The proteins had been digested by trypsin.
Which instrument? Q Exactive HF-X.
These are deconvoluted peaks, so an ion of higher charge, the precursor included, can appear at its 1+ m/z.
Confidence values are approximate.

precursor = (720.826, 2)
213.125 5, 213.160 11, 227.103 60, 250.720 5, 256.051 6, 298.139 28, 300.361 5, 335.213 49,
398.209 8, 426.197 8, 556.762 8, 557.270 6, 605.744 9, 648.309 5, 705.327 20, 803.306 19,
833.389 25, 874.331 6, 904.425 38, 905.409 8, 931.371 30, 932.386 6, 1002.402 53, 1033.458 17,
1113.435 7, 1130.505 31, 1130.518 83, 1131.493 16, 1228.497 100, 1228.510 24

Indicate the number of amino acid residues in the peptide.
14 residues.

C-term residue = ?
Residue: arginine (R).

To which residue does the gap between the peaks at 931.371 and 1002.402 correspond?
The gap comes to 71.031. The residue that fits is alanine (A), residue mass 71.037.

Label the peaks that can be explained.
335.213 y3 +PGR(+6), 803.306 y7, 874.331 y8 +A, 931.371 y9 +G, 1002.402 y10 +A, 1228.497 y12 +PE, 213.160 b2 +VL, 648.309 y6-98, 705.327 y7-98, 833.389 y9-98, 904.425 y10-98, 1033.458 y11-98, 1113.435 y11-18, 1130.518 y12-98, 605.744 y12-18^2+, 227.103 int(PE), 298.139 int(PEA), 426.197 int(PEAGA)

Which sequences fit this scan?
VLPEAGAGEDS(ph)PGR(+6) (prob. 99%)

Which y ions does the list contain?
y3, y7, y8, y9, y10 and y12.

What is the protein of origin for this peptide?
THAP domain-containing protein 3 (THAP3, Q8WTV1), residues 112 to 125.

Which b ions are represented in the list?
b2.

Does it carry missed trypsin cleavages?
None.